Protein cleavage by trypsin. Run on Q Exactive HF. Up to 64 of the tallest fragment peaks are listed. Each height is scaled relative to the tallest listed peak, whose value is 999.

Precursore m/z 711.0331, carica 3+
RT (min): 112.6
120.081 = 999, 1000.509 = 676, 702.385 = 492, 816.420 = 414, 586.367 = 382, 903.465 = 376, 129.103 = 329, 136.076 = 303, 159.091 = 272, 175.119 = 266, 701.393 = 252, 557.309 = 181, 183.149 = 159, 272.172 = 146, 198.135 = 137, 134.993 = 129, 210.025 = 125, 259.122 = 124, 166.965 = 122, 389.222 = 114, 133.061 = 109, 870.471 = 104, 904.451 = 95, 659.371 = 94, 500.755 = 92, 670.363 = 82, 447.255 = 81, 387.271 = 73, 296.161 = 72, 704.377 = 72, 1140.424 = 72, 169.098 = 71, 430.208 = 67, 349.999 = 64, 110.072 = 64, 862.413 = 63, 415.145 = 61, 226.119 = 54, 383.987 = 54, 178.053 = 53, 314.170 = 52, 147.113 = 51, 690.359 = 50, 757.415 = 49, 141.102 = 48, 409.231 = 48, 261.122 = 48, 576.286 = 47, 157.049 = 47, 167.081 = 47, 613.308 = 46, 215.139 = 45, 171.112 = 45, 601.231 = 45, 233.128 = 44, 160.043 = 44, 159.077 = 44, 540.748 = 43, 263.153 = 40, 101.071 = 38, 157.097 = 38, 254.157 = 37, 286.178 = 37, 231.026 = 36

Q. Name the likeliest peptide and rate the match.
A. [Acetyl]-ASIKPYPAFNPSDDAQVLR [high, 99%]

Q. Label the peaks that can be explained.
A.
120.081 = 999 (immonium F), 1000.509 = 676 (y(9)), 702.385 = 492 (b(6)), 816.420 = 414 (y(7)), 586.367 = 382 (y(5)), 903.465 = 376 (?), 129.103 = 329 (?), 136.076 = 303 (immonium Y), 159.091 = 272 (?), 175.119 = 266 (y(1)), 701.393 = 252 (y(6)), 557.309 = 181 (?), 183.149 = 159 (?), 272.172 = 146 (?), 198.135 = 137 (?), 134.993 = 129 (?), 210.025 = 125 (?), 259.122 = 124 (?), 166.965 = 122 (?), 389.222 = 114 (?), 133.061 = 109 (?), 870.471 = 104 (b(8)), 904.451 = 95 (?), 659.371 = 94 (?), 500.755 = 92 (y(9)^2), 670.363 = 82 (?), 447.255 = 81 (?), 387.271 = 73 (y(3)), 296.161 = 72 (b(3)-18), 704.377 = 72 (?), 1140.424 = 72 (?), 169.098 = 71 (PA internal), 430.208 = 67 (PAFN internal), 349.999 = 64 (?), 110.072 = 64 (?), 862.413 = 63 (?), 415.145 = 61 (PSDD internal), 226.119 = 54 (?), 383.987 = 54 (?), 178.053 = 53 (?), 314.170 = 52 (b(3)), 147.113 = 51 (?), 690.359 = 50 (?), 757.415 = 49 (?), 141.102 = 48 (PA-28 internal), 409.231 = 48 (?), 261.122 = 48 (PY internal), 576.286 = 47 (?), 157.049 = 47 (?), 167.081 = 47 (?), 613.308 = 46 (?), 215.139 = 45 (?), 171.112 = 45 (?), 601.231 = 45 (?), 233.128 = 44 (PY-28 internal), 160.043 = 44 (?), 159.077 = 44 (?), 540.748 = 43 (?), 263.153 = 40 (?), 101.071 = 38 (immonium Q), 157.097 = 38 (?), 254.157 = 37 (?), 286.178 = 37 (a(3)), 231.026 = 36 (?)

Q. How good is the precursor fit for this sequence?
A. The computed m/z is 711.0321; the error is therefore +1.4 ppm.

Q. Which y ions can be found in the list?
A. y1, y3, y5, y6, y7 and y9.

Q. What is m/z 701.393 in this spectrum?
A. The identity of the m/z 701.393 peak is y(6): the last 6 residues (DAQVLR), charge 1+.